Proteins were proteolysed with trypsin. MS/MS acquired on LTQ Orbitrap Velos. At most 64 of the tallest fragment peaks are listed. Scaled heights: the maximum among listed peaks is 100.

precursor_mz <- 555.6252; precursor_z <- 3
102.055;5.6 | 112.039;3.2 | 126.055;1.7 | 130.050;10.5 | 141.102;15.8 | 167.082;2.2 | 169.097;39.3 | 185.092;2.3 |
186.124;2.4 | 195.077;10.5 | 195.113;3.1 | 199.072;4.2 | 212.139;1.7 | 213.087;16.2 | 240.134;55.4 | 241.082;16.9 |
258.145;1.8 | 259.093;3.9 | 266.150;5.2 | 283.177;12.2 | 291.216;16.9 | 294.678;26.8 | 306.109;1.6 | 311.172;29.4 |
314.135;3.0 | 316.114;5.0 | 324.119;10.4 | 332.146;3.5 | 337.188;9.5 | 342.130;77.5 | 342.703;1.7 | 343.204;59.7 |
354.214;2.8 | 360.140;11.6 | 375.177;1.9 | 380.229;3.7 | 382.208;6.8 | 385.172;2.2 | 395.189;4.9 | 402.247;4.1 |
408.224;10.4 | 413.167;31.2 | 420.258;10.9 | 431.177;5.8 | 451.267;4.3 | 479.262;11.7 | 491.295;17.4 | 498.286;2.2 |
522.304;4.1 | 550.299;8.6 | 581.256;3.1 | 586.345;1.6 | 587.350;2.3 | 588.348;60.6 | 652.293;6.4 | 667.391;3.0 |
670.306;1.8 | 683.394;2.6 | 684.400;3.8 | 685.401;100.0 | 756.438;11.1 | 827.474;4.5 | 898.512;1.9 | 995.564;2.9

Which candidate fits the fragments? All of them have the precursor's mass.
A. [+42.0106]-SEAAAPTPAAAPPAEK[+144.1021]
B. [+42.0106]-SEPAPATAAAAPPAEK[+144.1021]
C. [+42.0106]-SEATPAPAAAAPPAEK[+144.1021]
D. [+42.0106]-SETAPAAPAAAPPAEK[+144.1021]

Select D ([+42.0106]-SETAPAAPAAAPPAEK[+144.1021]). b and y ions matched: 15 for A, 12 for B, 13 for C and 17 for D.

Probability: 99%
Peak annotations: a1 (102.055), b1 (130.050), int(AP-CO) (141.102), int(AP) (169.097), int(PP) (195.113), int(APA) (240.134), b2-H2O (241.082), b2 (259.093), int(APP) (266.150), y1 (291.216), y4^2+ (294.678), int(APAA) (311.172), a3 (332.146), int(PAAP) (337.188), b3-H2O (342.130), y5^2+ (343.204), b3 (360.140), y2-H2O (402.247), int(PAAPA) (408.224), b4-H2O (413.167), y2 (420.258), b4 (431.177), int(PAAPAA) (479.262), y3 (491.295), y9^2+ (498.286), b6-H2O (581.256), y4 (588.348), b7-H2O (652.293), y5-H2O (667.391), b7 (670.306), y5 (685.401), y6 (756.438), y7 (827.474), y8 (898.512), y9 (995.564)